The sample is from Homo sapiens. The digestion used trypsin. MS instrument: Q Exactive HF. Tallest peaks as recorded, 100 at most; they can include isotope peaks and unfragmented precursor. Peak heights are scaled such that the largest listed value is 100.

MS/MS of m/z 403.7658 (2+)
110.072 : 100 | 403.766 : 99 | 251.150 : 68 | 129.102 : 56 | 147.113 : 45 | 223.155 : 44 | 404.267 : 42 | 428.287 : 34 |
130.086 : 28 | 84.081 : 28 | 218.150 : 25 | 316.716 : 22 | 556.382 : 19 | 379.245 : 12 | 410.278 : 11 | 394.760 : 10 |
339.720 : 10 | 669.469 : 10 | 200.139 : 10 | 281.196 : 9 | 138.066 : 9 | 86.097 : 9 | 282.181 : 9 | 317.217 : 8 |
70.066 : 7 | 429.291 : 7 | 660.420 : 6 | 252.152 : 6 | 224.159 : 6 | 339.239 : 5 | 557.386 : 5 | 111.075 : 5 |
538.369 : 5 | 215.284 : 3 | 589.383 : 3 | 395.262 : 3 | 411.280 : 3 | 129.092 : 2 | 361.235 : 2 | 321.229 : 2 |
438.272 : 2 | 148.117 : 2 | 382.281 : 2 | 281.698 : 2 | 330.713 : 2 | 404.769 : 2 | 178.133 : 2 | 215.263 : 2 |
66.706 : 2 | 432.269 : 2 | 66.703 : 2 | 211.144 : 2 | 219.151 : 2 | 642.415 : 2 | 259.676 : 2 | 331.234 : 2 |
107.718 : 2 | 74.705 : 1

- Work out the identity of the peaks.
  Imm-P	70.066
Imm-K-NH3	84.081
Imm-L/I	86.097
Imm-H	110.072
Imm-H+i	111.075
y1-H2O	129.102
y1-NH3	130.086
y1	147.113
y1+i	148.117
y2-H2O	200.139
int PL	211.144
y2	218.150
y2+i	219.151
a2	223.155
a2+i	224.159
b2	251.150
b2+i	252.152
int PLA	282.181
b6^2	330.713
y3	331.234
int LKP	339.239
b3-H2O	361.235
b3	379.245
precursor-H2O^2	394.760
precursor-H2O^2+i	395.262
precursor^2	403.766
precursor^2+i	404.267
precursor^2+2i	404.769
y4-H2O	410.278
y4-H2O+i	411.280
y4	428.287
y4+i	429.291
y5	556.382
y5+i	557.386
b5	589.383
b6	660.420
y6	669.469

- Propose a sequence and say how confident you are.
  HLKPLAK
Certainty: 0.99
Alternative assignments: none close

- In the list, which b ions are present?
  b2, b3, b5 and b6.